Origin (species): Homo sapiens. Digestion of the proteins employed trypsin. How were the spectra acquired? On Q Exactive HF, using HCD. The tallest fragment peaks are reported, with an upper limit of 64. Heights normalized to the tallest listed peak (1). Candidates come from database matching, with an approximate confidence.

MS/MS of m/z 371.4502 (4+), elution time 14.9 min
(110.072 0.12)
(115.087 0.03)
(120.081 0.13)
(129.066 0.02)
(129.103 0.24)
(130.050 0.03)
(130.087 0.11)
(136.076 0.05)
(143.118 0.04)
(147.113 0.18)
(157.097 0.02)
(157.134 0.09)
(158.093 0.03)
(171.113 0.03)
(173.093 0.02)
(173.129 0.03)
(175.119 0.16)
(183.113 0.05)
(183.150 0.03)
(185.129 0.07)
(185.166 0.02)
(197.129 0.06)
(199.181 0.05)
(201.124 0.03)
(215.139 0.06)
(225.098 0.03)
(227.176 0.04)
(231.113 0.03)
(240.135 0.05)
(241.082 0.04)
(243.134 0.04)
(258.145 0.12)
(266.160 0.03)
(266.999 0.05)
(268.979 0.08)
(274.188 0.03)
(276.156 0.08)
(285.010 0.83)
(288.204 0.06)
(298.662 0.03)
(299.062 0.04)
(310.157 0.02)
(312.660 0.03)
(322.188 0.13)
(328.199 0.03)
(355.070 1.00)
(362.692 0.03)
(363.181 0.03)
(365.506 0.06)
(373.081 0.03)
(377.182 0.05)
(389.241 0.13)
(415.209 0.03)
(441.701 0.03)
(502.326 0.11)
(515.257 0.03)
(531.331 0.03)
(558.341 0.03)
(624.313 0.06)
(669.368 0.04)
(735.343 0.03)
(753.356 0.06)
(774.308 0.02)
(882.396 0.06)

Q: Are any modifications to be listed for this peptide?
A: None.

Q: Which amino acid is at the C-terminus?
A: That is lysine (K).

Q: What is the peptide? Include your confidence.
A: {"KHTDAAEEVLLEK": "99%"}

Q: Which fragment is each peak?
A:
y1-H2O: 129.103
y1: 147.113
y3: 389.241
imm(H): 110.072
y2-H2O: 258.145
y1-NH3: 130.087
y4: 502.326
y2: 276.156
b7: 753.356
b8: 882.396
b6: 624.313
b7++: 377.182
b6++: 312.660
b2: 266.160
b8++: 441.701
b7-H2O: 735.343

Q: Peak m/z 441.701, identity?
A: The peak at m/z 441.701 is b8++: the first 8 residues (KHTDAAEE), charge 2+.